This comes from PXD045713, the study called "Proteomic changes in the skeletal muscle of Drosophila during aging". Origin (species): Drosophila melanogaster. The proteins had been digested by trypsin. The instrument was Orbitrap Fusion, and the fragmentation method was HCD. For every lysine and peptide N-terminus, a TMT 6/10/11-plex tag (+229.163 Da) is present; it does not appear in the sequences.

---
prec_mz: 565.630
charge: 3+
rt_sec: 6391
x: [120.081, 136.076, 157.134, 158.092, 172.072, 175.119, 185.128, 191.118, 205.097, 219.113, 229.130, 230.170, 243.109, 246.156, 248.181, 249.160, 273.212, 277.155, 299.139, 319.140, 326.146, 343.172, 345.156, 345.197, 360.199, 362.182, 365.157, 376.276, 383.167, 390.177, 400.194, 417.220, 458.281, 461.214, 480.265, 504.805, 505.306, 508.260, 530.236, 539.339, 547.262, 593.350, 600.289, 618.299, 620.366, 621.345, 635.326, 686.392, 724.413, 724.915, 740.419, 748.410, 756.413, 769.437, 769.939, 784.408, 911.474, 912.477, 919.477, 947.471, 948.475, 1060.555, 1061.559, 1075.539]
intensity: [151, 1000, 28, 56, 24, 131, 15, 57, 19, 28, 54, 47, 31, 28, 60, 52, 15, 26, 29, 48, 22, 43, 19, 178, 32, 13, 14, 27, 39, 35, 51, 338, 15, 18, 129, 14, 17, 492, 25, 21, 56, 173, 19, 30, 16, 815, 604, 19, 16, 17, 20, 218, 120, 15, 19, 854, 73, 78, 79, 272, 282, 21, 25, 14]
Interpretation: DYIYYLAFGNAR
Assignment confidence: confident
Chemical formula: C78[13C]4H116N17[15N]O21
Calculated mass: 1693.8667 Da
Share of listed intensity explained: 93%
Cleavages seen: 10 of 11
Taxon: Drosophila melanogaster
Observed mass: 1693.868 Da
Residues the ladder does not order: A7-F8
Fragment assignments:
175.12 y(1)
246.16 y(2)
360.20 y(3)
417.22 y(4)
635.33 y(6)
748.41 y(7)
911.47 y(8)
345.20 b(1)
508.26 b(2)
621.35 b(3)
784.41 b(4)
947.47 b(5)
1060.56 b(6)
158.09 y(1)-NH3
229.13 y(2)-NH3
343.17 y(3)-NH3
400.19 y(4)-NH3
547.26 y(5)-NH3
618.30 y(6)-NH3
480.27 a(2)
593.35 a(3)
756.41 a(4)
919.48 a(5)
157.13 int LA-CO
172.07 int GN
185.13 int LA
191.12 int AF-CO
205.10 int FG
219.11 int AF
243.11 int GNA
249.16 int YI-CO
277.16 int YI
319.14 int FGN
390.18 int AFGN
120.08 imm F
136.08 imm Y
230.17 cleaved tag
912.48 y(8) M+1
948.48 b(5) M+1
1061.56 b(6) M+1